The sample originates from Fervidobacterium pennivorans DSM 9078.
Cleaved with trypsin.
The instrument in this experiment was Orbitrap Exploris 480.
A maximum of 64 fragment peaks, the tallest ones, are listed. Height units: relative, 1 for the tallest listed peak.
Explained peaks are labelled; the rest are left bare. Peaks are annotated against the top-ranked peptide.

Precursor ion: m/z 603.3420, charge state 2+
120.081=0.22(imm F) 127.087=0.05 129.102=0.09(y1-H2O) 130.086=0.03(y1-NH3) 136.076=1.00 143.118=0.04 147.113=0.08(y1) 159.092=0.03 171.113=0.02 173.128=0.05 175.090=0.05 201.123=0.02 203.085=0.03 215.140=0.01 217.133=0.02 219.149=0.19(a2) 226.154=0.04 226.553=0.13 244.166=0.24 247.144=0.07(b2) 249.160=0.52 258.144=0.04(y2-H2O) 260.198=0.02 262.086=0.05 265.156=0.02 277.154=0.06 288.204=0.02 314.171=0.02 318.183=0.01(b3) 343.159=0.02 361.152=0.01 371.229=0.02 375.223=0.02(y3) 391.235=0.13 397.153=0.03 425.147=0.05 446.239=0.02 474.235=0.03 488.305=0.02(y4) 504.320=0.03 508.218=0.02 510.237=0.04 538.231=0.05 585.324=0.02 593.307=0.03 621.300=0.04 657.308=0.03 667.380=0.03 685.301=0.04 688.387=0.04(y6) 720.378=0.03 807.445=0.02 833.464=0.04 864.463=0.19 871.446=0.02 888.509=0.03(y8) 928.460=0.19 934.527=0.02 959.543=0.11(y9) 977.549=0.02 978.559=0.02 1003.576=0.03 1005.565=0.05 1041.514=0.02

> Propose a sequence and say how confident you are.
FVASIAELVEK
Certainty: 99%
Probably co-isolated: YLGGM[+15.9949]YIFPK/2 at m/z 602.81, with y2 244.166, b2 277.154, y3 391.235, y4 504.320, b5 538.231, y5 667.380, y8 928.460